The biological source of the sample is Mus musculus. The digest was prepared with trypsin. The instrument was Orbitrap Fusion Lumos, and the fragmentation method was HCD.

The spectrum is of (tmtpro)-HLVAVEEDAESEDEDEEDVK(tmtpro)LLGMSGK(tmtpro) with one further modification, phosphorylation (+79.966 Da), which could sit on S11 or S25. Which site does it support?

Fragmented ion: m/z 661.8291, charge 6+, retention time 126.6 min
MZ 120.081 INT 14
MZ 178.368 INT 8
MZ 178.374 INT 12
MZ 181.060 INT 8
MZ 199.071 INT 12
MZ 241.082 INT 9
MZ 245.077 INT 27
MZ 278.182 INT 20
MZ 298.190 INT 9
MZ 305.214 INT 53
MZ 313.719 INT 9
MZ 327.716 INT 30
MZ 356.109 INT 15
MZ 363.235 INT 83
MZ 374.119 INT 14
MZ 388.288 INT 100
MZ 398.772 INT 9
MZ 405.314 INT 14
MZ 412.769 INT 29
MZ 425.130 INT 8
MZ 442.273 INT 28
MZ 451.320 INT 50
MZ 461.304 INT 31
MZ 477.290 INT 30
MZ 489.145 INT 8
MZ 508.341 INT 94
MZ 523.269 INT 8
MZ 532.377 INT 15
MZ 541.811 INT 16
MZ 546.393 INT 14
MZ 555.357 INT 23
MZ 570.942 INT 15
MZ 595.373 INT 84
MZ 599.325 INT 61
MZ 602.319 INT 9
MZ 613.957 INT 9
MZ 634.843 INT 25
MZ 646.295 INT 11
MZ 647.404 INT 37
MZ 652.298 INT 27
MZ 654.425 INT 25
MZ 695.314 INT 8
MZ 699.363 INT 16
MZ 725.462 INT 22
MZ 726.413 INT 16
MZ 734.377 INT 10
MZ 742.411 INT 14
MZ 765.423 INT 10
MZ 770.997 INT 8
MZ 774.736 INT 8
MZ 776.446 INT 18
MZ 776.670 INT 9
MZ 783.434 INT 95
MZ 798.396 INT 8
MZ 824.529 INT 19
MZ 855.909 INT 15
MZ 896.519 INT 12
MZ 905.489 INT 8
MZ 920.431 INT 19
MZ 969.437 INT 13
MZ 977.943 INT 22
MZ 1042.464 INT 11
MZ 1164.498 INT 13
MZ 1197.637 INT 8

The ions y3 at 595.373, y4 at 726.413 and y5 at 783.434 fit S11 and not S25. S11 bears the modification, and the peptide is (tmtpro)-HLVAVEEDAES(ph)EDEDEEDVK(tmtpro)LLGMSGK(tmtpro).

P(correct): 0.99
Fragment ions:
mz,ion
245.08,internal ED
278.18,b2 2+
298.19,y3 2+
305.21,cleaved tag
327.72,b3 2+
356.11,internal EED-H2O
363.24,b4 2+
374.12,internal EED
412.77,b5 2+
442.27,b1
451.32,y1
477.29,b6 2+
489.15,internal EDED
508.34,y2
532.38,internal VK(tmtpro)
541.81,b7 2+
546.39,internal K(tmtpro)L
555.36,b2
595.37,y3
599.33,b8 2+
634.84,b9 2+
647.40,internal DVK(tmtpro)
654.43,b3
699.36,b10 2+
725.46,b4
726.41,y4
765.42,y5-H2O
771.00,y9 2+
776.45,internal EDVK(tmtpro)
783.43,y5
798.40,b12-H3PO4 2+
824.53,b5
855.91,b13-H3PO4 2+
896.52,y6
920.43,b14-H3PO4 2+
977.94,b15-H3PO4 2+
1042.46,b16-H3PO4 2+
1164.50,b18-H3PO4 2+
1197.64,b8